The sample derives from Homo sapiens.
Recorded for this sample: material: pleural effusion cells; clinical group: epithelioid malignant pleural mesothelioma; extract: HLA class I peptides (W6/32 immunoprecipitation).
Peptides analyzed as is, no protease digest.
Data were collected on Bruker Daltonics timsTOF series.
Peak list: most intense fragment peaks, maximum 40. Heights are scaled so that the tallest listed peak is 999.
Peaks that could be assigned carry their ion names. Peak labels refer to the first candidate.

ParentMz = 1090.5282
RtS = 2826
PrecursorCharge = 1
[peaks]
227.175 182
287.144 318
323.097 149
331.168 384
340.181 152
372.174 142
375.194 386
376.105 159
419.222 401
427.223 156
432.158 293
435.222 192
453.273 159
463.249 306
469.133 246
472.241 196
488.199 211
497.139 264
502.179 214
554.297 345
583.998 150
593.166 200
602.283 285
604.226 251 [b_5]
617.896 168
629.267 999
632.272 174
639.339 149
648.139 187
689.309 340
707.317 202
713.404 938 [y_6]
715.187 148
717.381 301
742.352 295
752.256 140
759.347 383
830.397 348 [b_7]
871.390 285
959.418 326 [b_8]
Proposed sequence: M(ox)ETPELIEL
Assignment confidence: 90%
Could also be: nothing close
Modified residues: oxidation on M1 | Molecular formula: C47H79N9O18S | Calculated monoisotopic mass: 1089.5264 Da | Explained intensity: 17% | Cleavages seen: 4 of 8 | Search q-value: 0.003 | Protein: Splicing factor 3B subunit 2 (SF3B2, Q13435) | Location: 758-766 | Protein's organism: Homo sapiens | Neutral mass: 1089.521 Da | Order not shown by the fragments: M1-T3, P4-E5